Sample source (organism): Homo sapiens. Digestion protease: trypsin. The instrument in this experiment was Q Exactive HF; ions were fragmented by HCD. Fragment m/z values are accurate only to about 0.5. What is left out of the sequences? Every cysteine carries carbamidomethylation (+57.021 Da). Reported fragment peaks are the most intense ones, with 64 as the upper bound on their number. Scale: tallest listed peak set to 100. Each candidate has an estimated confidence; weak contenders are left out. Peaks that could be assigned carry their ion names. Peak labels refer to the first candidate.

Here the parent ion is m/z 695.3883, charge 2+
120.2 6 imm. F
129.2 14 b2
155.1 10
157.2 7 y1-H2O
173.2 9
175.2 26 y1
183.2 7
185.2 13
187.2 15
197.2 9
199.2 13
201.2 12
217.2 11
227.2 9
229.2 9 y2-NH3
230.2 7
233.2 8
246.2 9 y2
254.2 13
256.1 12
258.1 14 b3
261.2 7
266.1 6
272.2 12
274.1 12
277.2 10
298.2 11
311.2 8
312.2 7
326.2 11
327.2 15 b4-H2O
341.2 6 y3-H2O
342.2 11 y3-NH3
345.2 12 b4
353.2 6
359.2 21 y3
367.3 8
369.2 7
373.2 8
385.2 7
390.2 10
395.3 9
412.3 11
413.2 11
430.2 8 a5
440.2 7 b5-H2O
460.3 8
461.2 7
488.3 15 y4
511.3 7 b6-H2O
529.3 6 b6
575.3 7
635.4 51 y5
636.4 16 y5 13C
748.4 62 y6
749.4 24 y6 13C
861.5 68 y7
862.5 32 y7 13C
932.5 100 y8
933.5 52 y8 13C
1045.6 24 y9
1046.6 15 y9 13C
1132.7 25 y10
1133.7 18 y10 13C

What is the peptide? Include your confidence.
{"AGESLALLFELAR": 0.99}

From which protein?
Interferon-related developmental regulator 1 (IFRD1, O00458), residues 286 to 298.

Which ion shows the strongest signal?
That's y8 at m/z 932.5, in other words the last 8 residues (ALLFELAR), charge 1+.

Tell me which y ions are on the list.
y1, y2, y3, y4, y5, y6, y7, y8, y9 and y10.

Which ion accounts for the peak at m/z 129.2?
m/z: 129.2 | Ion: b2 | Description: the first 2 residues (AG), charge 1+